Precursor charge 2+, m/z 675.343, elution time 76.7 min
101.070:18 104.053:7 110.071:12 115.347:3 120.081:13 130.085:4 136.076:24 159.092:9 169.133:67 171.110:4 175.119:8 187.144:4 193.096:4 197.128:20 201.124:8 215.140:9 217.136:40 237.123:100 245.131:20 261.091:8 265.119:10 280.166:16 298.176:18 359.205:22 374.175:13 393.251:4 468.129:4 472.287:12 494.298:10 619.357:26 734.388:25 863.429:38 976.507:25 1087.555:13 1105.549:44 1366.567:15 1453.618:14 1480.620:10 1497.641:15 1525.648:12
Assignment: LMELEDFLPSR, probability 99%
Mods: none
Monoisotopic mass: 1348.6697 Da
Matched intensity: 48%
Residues whose order the peaks leave open: L1-M2, P9-S10
Assigned peaks:
* 175.12 = y1+
* 359.21 = y3+
* 472.29 = y4+
* 619.36 = y5+
* 734.39 = y6+
* 863.43 = y7+
* 976.51 = y8+
* 1105.55 = y9+
* 245.13 = b2+
* 374.18 = b3+
* 1087.56 = y9-H2O+
* 217.14 = a2+
* 261.09 = int ME
* 280.17 = int LPS-H2O
* 298.18 = int LPS
* 104.05 = imm. M
* 120.08 = imm. F

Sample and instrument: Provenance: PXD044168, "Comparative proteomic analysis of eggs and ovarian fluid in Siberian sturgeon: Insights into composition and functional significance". The biological material was derived from Acipenser baerii. Protease used: trypsin. The instrument used was Orbitrap Exploris 480.